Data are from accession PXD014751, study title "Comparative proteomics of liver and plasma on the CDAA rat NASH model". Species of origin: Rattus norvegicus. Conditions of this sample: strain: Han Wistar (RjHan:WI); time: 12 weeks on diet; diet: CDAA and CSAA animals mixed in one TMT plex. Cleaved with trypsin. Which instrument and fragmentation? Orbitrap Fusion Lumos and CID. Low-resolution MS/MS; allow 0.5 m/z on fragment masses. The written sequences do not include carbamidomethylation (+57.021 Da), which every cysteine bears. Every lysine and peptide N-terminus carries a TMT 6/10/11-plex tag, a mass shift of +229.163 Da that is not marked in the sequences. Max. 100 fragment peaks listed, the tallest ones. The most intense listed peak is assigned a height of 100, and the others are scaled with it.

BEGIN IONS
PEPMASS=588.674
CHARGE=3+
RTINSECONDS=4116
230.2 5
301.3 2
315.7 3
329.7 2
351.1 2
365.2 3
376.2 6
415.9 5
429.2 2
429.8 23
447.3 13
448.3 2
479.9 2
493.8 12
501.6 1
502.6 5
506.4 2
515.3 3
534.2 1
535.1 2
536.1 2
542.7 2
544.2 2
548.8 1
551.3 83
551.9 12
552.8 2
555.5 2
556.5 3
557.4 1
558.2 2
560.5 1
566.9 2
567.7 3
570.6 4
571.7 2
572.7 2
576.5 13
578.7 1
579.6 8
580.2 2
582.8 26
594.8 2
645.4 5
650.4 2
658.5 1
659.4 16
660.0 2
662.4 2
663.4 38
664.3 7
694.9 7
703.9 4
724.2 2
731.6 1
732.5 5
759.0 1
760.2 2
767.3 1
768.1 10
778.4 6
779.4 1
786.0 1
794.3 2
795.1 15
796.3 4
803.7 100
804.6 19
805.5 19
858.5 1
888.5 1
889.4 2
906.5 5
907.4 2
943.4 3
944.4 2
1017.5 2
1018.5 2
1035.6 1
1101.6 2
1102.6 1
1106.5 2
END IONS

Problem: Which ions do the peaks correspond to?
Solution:
| m/z | ion |
|---|---|
| 376.2 | y1 +K |
| 447.3 | y2 +A |
| 663.4 | y4 +SE |
| 778.4 | y5 +D |
| 906.5 | y6 +Q |
| 1106.5 | y8 +AE |
| 732.5 | y9^2 +K |
| 365.2 | b3^2 +AKA |
| 429.8 | b4^2 +E |
| 493.8 | b5^2 +Q |
| 1101.6 | b6 +D |
| 551.3 | b6^2 |
| 594.8 | b7^2 +S |
| 659.4 | b8^2 +E |
| 694.9 | b9^2 +A |
| 645.4 | y4-H2O |
| 889.4 | y6-NH3 |
| 582.8 | parent-H2O^3 |
| 448.3 | y2+i |
| 664.3 | y4+i |
| 779.4 | y5+i |
| 907.4 | y6+i |
| 1102.6 | b6+i |

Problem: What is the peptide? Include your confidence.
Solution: AKAEQDSEAK (confidence 0.99)

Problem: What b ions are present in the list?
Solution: b3, b4, b5, b6, b7, b8 and b9.